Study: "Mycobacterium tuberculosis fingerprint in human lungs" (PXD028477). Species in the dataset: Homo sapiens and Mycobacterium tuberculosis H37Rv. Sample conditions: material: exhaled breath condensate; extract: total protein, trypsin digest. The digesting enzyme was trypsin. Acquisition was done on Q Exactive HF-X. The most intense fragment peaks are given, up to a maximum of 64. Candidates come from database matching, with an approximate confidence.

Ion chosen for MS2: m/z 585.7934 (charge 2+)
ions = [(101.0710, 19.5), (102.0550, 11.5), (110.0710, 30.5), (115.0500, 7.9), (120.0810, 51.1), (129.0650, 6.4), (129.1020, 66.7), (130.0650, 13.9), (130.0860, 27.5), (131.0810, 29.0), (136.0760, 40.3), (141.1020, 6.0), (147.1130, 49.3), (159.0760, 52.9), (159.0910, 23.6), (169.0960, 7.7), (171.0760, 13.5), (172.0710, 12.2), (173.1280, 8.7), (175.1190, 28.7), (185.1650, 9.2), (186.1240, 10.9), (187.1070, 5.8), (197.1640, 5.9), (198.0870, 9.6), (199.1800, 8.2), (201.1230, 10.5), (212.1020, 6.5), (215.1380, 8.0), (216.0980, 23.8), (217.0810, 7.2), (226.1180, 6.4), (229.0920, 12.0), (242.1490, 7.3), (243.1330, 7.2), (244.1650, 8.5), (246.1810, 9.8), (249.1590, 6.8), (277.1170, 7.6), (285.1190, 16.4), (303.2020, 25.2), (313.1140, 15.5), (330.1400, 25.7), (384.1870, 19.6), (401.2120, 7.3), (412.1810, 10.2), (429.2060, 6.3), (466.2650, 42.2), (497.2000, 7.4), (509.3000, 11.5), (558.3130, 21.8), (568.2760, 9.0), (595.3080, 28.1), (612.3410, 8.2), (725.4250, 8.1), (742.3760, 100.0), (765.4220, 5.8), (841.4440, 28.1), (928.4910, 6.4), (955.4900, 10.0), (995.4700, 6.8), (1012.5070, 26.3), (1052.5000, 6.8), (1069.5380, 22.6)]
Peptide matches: {"TGGNVFEYGVK": "99%"}
Monoisotopic mass: 1169.5717 Da | Error: +0.5 ppm | Matched intensity: 67% | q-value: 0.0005 | Neutral mass: 1169.572 Da | Specificity: one end was not made by the enzyme | Order not fixed by the main ion series: none
Interpreted peaks: 102.0550 [immonium E], 115.0500 [internal GG], 120.0810 [immonium F], 129.1020 [y1-H2O+], 130.0860 [y1-NH3+], 131.0810 [a2+], 136.0760 [immonium Y], 147.1130 [y1+], 159.0760 [b2+], 172.0710 [internal GN], 198.0870 [b3-H2O+], 216.0980 [b3+], 229.0920 [internal GGN], 246.1810 [y2+], 277.1170 [internal FE], 303.2020 [y3+], 313.1140 [b4-NH3+], 330.1400 [b4+], 401.2120 [a5+], 412.1810 [b5-NH3+], 429.2060 [b5+], 466.2650 [y4+], 497.2000 [internal FEYG], 595.3080 [y5+], 742.3760 [y6+], 841.4440 [y7+], 955.4900 [y8+], 1012.5070 [y9+], 1052.5000 [y10-NH3+], 1069.5380 [y10+]